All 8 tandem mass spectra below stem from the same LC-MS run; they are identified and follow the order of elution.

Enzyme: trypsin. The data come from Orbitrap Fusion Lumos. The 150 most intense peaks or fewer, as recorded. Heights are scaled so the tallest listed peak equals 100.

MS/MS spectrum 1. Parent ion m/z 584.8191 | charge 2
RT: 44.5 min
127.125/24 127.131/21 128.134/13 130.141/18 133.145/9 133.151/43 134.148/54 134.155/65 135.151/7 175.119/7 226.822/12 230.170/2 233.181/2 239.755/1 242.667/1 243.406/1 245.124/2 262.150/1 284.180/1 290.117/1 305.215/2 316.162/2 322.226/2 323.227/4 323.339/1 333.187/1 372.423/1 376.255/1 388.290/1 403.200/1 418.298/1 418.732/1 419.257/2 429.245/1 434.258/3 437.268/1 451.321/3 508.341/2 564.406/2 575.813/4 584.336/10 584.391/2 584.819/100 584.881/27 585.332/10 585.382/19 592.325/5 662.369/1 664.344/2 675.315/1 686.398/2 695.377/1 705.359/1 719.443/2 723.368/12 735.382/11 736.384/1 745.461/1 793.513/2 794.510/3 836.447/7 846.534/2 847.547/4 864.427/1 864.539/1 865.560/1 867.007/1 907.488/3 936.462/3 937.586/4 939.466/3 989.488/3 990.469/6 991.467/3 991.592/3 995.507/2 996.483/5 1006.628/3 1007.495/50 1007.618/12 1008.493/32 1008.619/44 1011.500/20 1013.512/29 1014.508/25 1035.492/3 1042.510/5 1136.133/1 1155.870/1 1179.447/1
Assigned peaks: 175.119 = y1 | 262.150 = y2 | 333.187 = y3 | 664.344 = y6 | 735.382 = y7 | 434.258 = b1 | 592.325 = b3 | 723.368 = b4 | 836.447 = b5 | 907.488 = b6 | 245.124 = y2-NH3 | 316.162 = y3-NH3 | 429.245 = y4-NH3 | 705.359 = b4-H2O | 575.813 = parent-H2O^2 | 584.819 = parent^2 | 305.215 = tag ion | 127.125 = reporter | 127.131 = reporter | 128.134 = reporter | 130.141 = reporter | 133.145 = reporter | 133.151 = reporter | 134.148 = reporter | 134.155 = reporter | 135.151 = reporter | 736.384 = y7 M+1
Proposed peptides:
1. [TMTpro]-EASMLASR [99%]

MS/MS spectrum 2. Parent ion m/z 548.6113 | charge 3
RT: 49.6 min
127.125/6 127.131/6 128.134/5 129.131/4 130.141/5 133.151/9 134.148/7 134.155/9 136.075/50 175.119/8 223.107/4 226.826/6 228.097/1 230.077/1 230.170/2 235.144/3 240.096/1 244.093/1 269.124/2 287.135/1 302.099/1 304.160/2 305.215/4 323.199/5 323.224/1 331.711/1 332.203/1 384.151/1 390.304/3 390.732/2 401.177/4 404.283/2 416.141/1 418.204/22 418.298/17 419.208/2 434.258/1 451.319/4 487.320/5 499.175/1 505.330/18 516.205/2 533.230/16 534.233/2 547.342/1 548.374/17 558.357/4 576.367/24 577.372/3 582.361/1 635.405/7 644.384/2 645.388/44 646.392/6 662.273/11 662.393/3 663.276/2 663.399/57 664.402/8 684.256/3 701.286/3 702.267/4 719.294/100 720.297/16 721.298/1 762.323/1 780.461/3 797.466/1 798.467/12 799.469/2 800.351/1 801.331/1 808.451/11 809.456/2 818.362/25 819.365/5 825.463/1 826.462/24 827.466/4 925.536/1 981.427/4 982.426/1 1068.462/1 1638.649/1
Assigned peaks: 175.119 = y1 | 304.160 = y2 | 418.204 = y3 | 533.230 = y4 | 662.273 = y5 | 719.294 = y6 | 818.362 = y7 | 981.427 = y8 | 1068.462 = y9 | 418.298 = b1 | 505.330 = b2 | 576.367 = b3 | 663.399 = b4 | 826.462 = b5 | 925.536 = b6 | 287.135 = y2-NH3 | 401.177 = y3-NH3 | 516.205 = y4-NH3 | 701.286 = y6-H2O | 702.267 = y6-NH3 | 800.351 = y7-H2O | 801.331 = y7-NH3 | 487.320 = b2-H2O | 558.357 = b3-H2O | 645.388 = b4-H2O | 808.451 = b5-H2O | 390.304 = a1 | 635.405 = a4 | 798.467 = a5 | 230.077 = int DN | 244.093 = int NE | 302.099 = int GED | 416.141 = int GEDN | 136.075 = Imm-Y | 305.215 = tag ion | 127.125 = reporter | 127.131 = reporter | 128.134 = reporter | 129.131 = reporter | 130.141 = reporter | 133.151 = reporter | 134.148 = reporter | 134.155 = reporter | 419.208 = y3 M+1 | 534.233 = y4 M+1 | 577.372 = b3 M+1 | 646.392 = b4-H2O M+1 | 663.276 = y5 M+1 | 664.402 = b4 M+1 | 720.297 = y6 M+1 | 721.298 = y6 M+2 | 799.469 = a5 M+1 | 809.456 = b5-H2O M+1 | 819.365 = y7 M+1 | 827.466 = b5 M+1 | 982.426 = y8 M+1
Proposed peptides:
1. [TMTpro]-LSASYVGEDNER [99%]

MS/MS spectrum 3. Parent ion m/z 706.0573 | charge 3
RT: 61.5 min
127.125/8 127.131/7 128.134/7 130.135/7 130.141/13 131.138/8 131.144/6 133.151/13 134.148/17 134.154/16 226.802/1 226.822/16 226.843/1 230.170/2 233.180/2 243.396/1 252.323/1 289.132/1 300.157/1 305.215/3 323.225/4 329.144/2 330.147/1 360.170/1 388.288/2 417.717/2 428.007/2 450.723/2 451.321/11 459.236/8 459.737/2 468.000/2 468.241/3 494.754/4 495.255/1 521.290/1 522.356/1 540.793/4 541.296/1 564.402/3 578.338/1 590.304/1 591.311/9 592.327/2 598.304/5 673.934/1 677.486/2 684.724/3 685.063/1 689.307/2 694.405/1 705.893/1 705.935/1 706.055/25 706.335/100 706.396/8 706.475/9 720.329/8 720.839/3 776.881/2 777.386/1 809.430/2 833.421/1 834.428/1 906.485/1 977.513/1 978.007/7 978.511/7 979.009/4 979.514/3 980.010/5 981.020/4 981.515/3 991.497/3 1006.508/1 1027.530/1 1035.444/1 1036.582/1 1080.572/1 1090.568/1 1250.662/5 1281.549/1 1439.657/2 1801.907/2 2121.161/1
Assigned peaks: 451.321 = y1 | 564.402 = y2 | 677.486 = y3 | 1036.582 = y6 | 1080.572 = b7 | 540.793 = b7^2 | 598.304 = b8^2 | 1439.657 = b10 | 720.329 = b10^2 | 776.881 = b11^2 | 833.421 = b12^2 | 706.055 = parent^3 | 305.215 = tag ion | 127.125 = reporter | 127.131 = reporter | 128.134 = reporter | 130.135 = reporter | 130.141 = reporter | 131.138 = reporter | 131.144 = reporter | 133.151 = reporter | 134.148 = reporter | 134.154 = reporter | 541.296 = b7^2 M+1 | 706.396 = parent^3 M+1 | 777.386 = b11^2 M+1
Proposed peptides:
1. [TMTpro]-NLGRGYDDEDILK[TMTpro] [90%]

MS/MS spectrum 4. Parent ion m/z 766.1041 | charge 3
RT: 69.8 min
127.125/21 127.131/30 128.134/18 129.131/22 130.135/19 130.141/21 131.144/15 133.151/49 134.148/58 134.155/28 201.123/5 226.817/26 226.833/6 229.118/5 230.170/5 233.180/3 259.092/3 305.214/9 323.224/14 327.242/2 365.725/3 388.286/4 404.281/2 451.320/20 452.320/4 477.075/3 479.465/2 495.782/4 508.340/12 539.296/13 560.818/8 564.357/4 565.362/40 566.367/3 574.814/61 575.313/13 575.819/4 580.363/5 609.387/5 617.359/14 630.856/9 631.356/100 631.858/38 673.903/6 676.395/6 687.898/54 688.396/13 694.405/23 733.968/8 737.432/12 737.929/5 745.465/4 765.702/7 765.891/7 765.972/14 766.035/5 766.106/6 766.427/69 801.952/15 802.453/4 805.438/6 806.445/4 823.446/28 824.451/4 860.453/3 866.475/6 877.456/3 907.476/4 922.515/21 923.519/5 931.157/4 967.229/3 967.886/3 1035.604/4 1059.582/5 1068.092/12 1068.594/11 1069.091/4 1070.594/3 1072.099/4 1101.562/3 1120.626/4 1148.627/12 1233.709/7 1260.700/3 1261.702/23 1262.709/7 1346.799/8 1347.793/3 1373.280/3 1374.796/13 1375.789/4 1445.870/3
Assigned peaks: 451.320 = y1 | 508.340 = y2 | 565.362 = y3 | 694.405 = y4 | 823.446 = y5 | 922.515 = y6 | 1035.604 = y7 | 495.782 = b6^2 | 539.296 = b7^2 | 1148.627 = b8 | 574.814 = b8^2 | 1261.702 = b9 | 631.356 = b9^2 | 1374.796 = b10 | 687.898 = b10^2 | 737.432 = b11^2 | 801.952 = b12^2 | 866.475 = b13^2 | 676.395 = y4-H2O | 805.438 = y5-H2O | 1059.582 = b7-H2O | 1120.626 = a8 | 1233.709 = a9 | 1346.799 = a10 | 766.106 = parent^3 | 201.123 = int IS | 229.118 = int VE | 259.092 = int EE | 305.214 = tag ion | 127.125 = reporter | 127.131 = reporter | 128.134 = reporter | 129.131 = reporter | 130.135 = reporter | 130.141 = reporter | 131.144 = reporter | 133.151 = reporter | 134.148 = reporter | 134.155 = reporter | 452.320 = y1 M+1 | 566.367 = y3 M+1 | 575.313 = b8^2 M+1 | 575.819 = b8^2 M+2 | 631.858 = b9^2 M+1 | 688.396 = b10^2 M+1 | 737.929 = b11^2 M+1 | 802.453 = b12^2 M+1 | 806.445 = y5-H2O M+1 | 824.451 = y5 M+1 | 923.519 = y6 M+1 | 1262.709 = b9 M+1 | 1347.793 = a10 M+1 | 1375.789 = b10 M+1
Proposed peptides:
1. [TMTpro]-ERASEISALIVEEGGK[TMTpro] [99%]

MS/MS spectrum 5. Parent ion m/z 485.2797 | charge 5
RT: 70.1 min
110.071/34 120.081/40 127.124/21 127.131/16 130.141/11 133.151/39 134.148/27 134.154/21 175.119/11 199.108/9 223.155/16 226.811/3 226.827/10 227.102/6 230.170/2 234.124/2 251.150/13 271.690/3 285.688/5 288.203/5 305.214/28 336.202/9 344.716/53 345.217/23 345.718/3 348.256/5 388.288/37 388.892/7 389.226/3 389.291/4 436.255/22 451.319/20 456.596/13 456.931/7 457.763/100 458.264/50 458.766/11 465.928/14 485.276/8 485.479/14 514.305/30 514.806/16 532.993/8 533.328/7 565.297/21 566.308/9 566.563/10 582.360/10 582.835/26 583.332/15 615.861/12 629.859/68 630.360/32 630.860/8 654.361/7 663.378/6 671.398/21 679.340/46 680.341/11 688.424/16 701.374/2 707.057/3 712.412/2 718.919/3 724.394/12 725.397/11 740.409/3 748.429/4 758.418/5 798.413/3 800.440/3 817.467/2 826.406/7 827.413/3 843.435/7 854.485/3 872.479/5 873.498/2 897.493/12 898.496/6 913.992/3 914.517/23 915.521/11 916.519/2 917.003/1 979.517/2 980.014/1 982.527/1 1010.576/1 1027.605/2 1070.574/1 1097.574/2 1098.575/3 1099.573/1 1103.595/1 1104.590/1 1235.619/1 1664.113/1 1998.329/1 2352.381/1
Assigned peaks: 175.119 = y1 | 288.203 = y2 | 688.424 = y5 | 344.716 = y5^2 | 817.467 = y6 | 914.517 = y7 | 457.763 = y7^2 | 1027.605 = y8 | 514.305 = y8^2 | 582.835 = y9^2 | 388.892 = y9^3 | 532.993 = y10^3 | 436.255 = b1 | 565.297 = b2 | 679.340 = b3 | 826.406 = b4 | 629.859 = b5^2 | 465.928 = b6^3 | 671.398 = y5-NH3 | 336.202 = y5-NH3^2 | 800.440 = y6-NH3 | 897.493 = y7-NH3 | 1010.576 = y8-NH3 | 798.413 = a4 | 485.276 = parent^5 | 199.108 = int PE-CO | 223.155 = int HL-CO | 227.102 = int PE | 251.150 = int HL | 740.409 = int PEPFRI | 110.071 = Imm-H | 120.081 = Imm-F | 305.214 = tag ion | 127.124 = reporter | 127.131 = reporter | 130.141 = reporter | 133.151 = reporter | 134.148 = reporter | 134.154 = reporter | 345.217 = y5^2 M+1 | 345.718 = y5^2 M+2 | 389.226 = y9^3 M+1 | 458.264 = y7^2 M+1 | 458.766 = y7^2 M+2 | 485.479 = parent^5 M+1 | 514.806 = y8^2 M+1 | 533.328 = y10^3 M+1 | 583.332 = y9^2 M+1 | 630.360 = b5^2 M+1 | 630.860 = b5^2 M+2 | 680.341 = b3 M+1 | 827.413 = b4 M+1 | 898.496 = y7-NH3 M+1 | 915.521 = y7 M+1 | 916.519 = y7 M+2
Proposed peptides:
1. [TMTpro]-MENFK[TMTpro]HLPEPFRIR [99%]

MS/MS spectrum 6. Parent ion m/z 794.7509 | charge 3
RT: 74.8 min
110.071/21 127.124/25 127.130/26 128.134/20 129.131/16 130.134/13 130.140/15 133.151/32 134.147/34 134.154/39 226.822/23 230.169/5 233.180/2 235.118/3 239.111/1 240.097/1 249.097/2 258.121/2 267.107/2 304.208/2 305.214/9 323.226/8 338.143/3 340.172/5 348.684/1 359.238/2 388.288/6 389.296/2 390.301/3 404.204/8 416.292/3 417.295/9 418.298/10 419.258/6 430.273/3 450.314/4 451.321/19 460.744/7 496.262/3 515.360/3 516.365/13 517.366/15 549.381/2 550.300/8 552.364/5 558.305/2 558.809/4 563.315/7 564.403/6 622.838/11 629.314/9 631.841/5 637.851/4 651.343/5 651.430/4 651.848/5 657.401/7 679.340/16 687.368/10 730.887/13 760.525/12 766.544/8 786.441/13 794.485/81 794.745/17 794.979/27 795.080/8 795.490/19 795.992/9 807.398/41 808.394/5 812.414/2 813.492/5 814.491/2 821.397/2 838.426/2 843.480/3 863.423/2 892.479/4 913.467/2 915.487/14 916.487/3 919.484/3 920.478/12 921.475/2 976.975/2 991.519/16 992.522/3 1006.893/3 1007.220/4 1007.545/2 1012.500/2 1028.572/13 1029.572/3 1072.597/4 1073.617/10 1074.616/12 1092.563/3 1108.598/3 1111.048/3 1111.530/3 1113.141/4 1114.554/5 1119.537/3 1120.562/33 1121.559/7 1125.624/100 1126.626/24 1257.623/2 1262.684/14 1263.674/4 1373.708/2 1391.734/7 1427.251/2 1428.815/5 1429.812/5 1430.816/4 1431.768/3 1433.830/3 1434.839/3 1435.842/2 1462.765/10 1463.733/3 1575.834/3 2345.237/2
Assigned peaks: 359.238 = y3 | 430.273 = y4 | 657.401 = y6 | 786.441 = y7 | 915.487 = y8 | 1028.572 = y9 | 1125.624 = y10 | 563.315 = y10^2 | 1262.684 = y11 | 631.841 = y11^2 | 1391.734 = y12 | 1462.765 = y13 | 1575.834 = y14 | 419.258 = b1 | 550.300 = b2 | 679.340 = b3 | 807.398 = b4 | 920.478 = b5 | 991.519 = b6 | 1120.562 = b7 | 1257.623 = b8 | 629.314 = b8^2 | 863.423 = b12^2 | 976.975 = b14^2 | 1012.500 = b15^2 | 1108.598 = y10-NH3 | 622.838 = y11-H2O^2 | 1373.708 = y12-H2O | 687.368 = y12-H2O^2 | 651.343 = a3 | 1092.563 = a7 | 794.745 = parent^3 | 235.118 = int HP | 249.097 = int EH-H2O | 267.107 = int EH | 338.143 = int AEH | 110.071 = Imm-H | 305.214 = tag ion | 127.124 = reporter | 127.130 = reporter | 128.134 = reporter | 129.131 = reporter | 130.134 = reporter | 130.140 = reporter | 133.151 = reporter | 134.147 = reporter | 134.154 = reporter | 795.080 = parent^3 M+1 | 916.487 = y8 M+1 | 921.475 = b5 M+1 | 992.522 = b6 M+1 | 1029.572 = y9 M+1 | 1121.559 = b7 M+1 | 1126.626 = y10 M+1
Proposed peptides:
1. [TMTpro]-NMEQIAEHPLEENLAALR [99%]

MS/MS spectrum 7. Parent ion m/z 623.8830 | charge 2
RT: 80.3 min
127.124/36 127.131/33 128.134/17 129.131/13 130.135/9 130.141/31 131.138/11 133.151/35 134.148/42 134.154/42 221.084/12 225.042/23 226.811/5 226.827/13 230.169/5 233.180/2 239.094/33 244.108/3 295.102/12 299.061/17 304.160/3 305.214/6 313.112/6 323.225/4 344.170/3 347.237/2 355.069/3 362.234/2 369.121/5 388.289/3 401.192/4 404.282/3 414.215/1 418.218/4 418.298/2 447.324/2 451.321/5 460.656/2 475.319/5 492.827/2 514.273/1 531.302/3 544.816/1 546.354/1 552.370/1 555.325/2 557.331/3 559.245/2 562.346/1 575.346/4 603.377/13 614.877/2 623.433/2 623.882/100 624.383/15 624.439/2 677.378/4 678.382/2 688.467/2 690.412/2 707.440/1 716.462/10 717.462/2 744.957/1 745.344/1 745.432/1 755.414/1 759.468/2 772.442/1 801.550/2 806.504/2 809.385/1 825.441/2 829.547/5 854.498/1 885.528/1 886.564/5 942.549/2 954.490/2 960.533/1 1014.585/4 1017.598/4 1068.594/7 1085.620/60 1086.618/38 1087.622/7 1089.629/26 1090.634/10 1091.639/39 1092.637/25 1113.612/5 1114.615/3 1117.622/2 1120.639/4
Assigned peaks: 418.218 = y3 | 531.302 = y4 | 772.442 = y6 | 885.528 = y7 | 362.234 = b1 | 475.319 = b2 | 603.377 = b3 | 716.462 = b4 | 829.547 = b5 | 886.564 = b6 | 344.170 = y2-NH3 | 401.192 = y3-NH3 | 514.273 = y4-NH3 | 755.414 = y6-NH3 | 447.324 = a2 | 688.467 = a4 | 801.550 = a5 | 614.877 = parent-H2O^2 | 623.882 = parent^2 | 305.214 = tag ion | 127.124 = reporter | 127.131 = reporter | 128.134 = reporter | 129.131 = reporter | 130.135 = reporter | 130.141 = reporter | 131.138 = reporter | 133.151 = reporter | 134.148 = reporter | 134.154 = reporter | 624.383 = parent^2 M+1 | 717.462 = b4 M+1
Proposed peptides:
1. [TMTpro]-GLQLIGWR [90%]

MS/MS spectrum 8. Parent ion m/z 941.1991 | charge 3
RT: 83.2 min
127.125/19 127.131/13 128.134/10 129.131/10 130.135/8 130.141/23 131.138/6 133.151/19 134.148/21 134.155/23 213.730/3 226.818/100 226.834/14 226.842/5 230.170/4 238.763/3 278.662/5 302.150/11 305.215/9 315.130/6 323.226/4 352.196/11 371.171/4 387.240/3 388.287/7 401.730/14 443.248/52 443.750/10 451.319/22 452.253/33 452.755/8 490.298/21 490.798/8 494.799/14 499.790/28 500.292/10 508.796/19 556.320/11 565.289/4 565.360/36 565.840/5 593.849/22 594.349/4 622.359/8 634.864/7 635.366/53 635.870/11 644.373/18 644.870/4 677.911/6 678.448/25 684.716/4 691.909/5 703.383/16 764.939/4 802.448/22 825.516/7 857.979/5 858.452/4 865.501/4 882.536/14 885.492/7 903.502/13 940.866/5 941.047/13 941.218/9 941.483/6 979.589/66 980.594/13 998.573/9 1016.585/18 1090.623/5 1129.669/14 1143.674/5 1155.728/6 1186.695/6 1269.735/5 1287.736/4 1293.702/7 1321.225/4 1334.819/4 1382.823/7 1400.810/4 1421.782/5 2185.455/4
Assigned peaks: 451.319 = y1 | 565.360 = y2 | 678.448 = y3 | 825.516 = y4 | 882.536 = y5 | 979.589 = y6 | 490.298 = y6^2 | 1293.702 = y9 | 1421.782 = y10 | 556.320 = b2 | 278.662 = b2^2 | 703.383 = b3 | 352.196 = b3^2 | 802.448 = b4 | 401.730 = b4^2 | 903.502 = b5 | 452.253 = b5^2 | 1016.585 = b6 | 508.796 = b6^2 | 1129.669 = b7 | 1186.695 = b8 | 593.849 = b8^2 | 1287.736 = b9 | 644.373 = b9^2 | 1400.810 = b10 | 764.939 = b11^2 | 857.979 = b13^2 | 1090.623 = y7-NH3 | 885.492 = b5-H2O | 443.248 = b5-H2O^2 | 998.573 = b6-H2O | 499.790 = b6-H2O^2 | 1269.735 = b9-H2O | 635.366 = b9-H2O^2 | 1382.823 = b10-H2O | 691.909 = b10-H2O^2 | 302.150 = int PGF | 315.130 = int QGE | 305.215 = tag ion | 127.125 = reporter | 127.131 = reporter | 128.134 = reporter | 129.131 = reporter | 130.135 = reporter | 130.141 = reporter | 131.138 = reporter | 133.151 = reporter | 134.148 = reporter | 134.155 = reporter | 443.750 = b5-H2O^2 M+1 | 452.755 = b5^2 M+1 | 490.798 = y6^2 M+1 | 500.292 = b6-H2O^2 M+1 | 594.349 = b8^2 M+1 | 635.870 = b9-H2O^2 M+1 | 644.870 = b9^2 M+1 | 980.594 = y6 M+1
Proposed peptides:
1. [TMTpro]-NHFVTILGTIQGEQPGFINK[TMTpro] [99%]